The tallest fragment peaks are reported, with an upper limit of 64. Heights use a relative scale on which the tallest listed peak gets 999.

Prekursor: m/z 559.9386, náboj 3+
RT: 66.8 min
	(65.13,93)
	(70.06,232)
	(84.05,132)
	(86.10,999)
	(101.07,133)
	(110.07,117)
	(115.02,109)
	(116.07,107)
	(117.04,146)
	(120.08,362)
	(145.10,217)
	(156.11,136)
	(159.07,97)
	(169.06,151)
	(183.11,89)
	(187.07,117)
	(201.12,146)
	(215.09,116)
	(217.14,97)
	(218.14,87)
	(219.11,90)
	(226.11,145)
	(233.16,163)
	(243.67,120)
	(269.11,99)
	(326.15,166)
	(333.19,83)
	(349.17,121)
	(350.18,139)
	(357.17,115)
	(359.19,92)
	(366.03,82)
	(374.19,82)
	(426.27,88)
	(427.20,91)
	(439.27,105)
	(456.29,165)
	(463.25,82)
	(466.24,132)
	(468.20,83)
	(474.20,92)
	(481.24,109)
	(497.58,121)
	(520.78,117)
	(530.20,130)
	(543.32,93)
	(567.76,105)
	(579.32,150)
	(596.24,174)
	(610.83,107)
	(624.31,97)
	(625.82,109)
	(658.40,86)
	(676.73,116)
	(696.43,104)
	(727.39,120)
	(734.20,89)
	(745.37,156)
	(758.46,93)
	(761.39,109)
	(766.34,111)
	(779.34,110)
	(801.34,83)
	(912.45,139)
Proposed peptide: DGHK(+43.01)DVADAFLQYR
Posterior probability: 30%
Other contenders: (+43.01)-DGHKDVADAFLQYR (5%)
Positional isomers that this scan does not fully resolve.
Measured neutral mass: 1676.794 Da
Fragment assignments for the leading candidate: 84.05 Q-NH3 immonium, 86.10 L/I immonium, 101.07 Q immonium, 110.07 H immonium, 120.08 F immonium, 357.17 internal VADA, 466.24 y3, 468.20 b9-NH3²⁺, 579.32 y4, 596.24 b5, 766.34 b7, 912.45 y7

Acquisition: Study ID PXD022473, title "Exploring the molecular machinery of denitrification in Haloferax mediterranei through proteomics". In terms of species, the sample is from Haloferax mediterranei ATCC 33500. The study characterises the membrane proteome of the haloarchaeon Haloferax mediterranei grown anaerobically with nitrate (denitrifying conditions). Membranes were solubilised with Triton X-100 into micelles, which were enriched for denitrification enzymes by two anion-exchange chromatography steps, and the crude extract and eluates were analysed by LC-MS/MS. Experimental condition: strain: R-4 (ATCC 33500); material: membrane fraction (detergent micelles); genotype: wild type; treatment: anaerobic with 50 mM nitrate (denitrifying); time: 6 days anaerobic incubation; medium: 20% salt water with 0.5% yeast extract; extract: Triton X-100 solubilised membrane proteins; method: reversed-phase peptide LC, positive ESI QTOF, Auto MS/MS. The digestion used trypsin. Frag. method: CID.